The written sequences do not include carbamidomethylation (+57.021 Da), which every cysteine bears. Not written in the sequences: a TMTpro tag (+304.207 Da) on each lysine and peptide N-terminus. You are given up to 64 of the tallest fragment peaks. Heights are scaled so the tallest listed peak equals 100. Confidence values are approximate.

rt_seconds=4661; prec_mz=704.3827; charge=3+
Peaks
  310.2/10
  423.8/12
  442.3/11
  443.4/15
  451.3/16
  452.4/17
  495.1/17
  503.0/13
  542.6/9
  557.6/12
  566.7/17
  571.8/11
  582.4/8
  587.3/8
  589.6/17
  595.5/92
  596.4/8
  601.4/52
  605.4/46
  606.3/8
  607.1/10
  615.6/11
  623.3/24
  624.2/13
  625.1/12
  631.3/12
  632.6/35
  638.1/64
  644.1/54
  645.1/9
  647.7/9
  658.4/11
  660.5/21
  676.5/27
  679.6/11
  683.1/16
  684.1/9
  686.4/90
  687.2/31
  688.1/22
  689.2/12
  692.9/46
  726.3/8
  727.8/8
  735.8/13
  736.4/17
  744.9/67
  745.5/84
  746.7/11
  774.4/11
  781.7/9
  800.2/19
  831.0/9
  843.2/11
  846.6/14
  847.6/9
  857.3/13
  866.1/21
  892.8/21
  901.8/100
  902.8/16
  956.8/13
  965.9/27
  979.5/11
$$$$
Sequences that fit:
  IITITGTQDQIQNAQY (probable, 90%)
PTMs: only the fixed ones; Molecular formula: C86[13C]7H152N22[15N]2O31; Error: +1.5 ppm; Share of listed intensity explained: 33%; Bond coverage: 9 of 15; From protein: Heterogeneous nuclear ribonucleoprotein K (HNRNPK, P61978); Species: Homo sapiens; Peptide ends: one end was not made by the enzyme; Order not shown by the fragments: I1-T3, G6-Q8, D9-Q10, Q15-Y16
Peak annotations: 901.8 -> b14^2 | 745.5 -> b4 | 744.9 -> b11^2 | 605.4 -> y5-H2O | 632.6 -> b3 | 623.3 -> y5 | 866.1 -> b13^2 | 736.4 -> y6 | 495.1 -> y4 | 846.6 -> b5 | 624.2 -> y5+i | 746.7 -> b4+i | 979.5 -> y8 | 310.2 -> y2 | 847.6 -> b5+i | 606.3 -> y5-H2O+i

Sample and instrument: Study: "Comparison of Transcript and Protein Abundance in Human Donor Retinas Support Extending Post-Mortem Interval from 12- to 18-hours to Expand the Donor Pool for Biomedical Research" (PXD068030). The material is from Homo sapiens. Recorded for this sample: material: retina (macular punch inferior to fovea); mixed in multiplex: post-mortem interval 12 h and 18 h, 7 donors; fraction: high pH fraction 29% acetonitrile. Protein cleavage by trypsin. The fragmentation method was CID, and the measurements were made on Orbitrap Eclipse. Fragment masses are of low resolution, good to about 0.5 m/z.